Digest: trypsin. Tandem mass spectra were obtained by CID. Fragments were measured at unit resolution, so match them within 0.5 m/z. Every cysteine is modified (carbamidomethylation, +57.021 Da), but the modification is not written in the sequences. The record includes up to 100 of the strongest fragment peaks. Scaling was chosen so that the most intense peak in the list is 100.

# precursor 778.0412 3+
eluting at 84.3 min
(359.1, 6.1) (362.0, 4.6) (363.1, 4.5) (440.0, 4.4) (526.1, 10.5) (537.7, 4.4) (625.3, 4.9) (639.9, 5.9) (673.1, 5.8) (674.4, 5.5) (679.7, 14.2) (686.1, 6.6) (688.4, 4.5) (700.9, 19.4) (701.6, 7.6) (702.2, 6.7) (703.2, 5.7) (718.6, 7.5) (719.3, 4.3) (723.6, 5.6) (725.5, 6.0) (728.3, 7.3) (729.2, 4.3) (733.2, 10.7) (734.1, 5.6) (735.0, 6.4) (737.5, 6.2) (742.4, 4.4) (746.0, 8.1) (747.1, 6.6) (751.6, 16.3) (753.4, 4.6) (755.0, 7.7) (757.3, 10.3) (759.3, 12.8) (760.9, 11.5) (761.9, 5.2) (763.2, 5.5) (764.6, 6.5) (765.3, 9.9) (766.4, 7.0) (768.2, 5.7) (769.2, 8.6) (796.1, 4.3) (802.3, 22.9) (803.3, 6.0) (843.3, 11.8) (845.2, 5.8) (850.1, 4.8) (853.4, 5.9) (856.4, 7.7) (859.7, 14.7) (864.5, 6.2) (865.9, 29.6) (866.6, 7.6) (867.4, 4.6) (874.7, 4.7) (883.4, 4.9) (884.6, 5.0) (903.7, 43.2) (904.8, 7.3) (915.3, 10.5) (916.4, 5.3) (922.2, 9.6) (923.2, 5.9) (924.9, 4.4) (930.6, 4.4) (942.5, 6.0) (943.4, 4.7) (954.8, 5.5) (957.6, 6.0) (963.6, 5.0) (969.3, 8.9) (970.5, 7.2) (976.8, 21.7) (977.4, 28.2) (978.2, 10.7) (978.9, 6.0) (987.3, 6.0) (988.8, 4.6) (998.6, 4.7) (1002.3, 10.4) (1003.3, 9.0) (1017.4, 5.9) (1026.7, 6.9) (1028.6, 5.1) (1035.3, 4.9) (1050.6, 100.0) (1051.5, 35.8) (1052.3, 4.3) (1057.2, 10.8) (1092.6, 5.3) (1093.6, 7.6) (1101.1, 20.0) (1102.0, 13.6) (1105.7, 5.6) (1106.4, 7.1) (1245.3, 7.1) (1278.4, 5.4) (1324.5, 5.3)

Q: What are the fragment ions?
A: 359.1 [y3]; 759.3 [b13^2]; 802.3 [y14^2]; 865.9 [b15^2]; 903.7 [y16^2]; 915.3 [b8]; 916.4 [b8 M+1]; 977.4 [y17^2]; 1050.6 [y18^2]; 1101.1 [y19^2]

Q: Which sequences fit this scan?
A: MTFFSDGELVFKDIVEDPDK
Posterior probability: 99%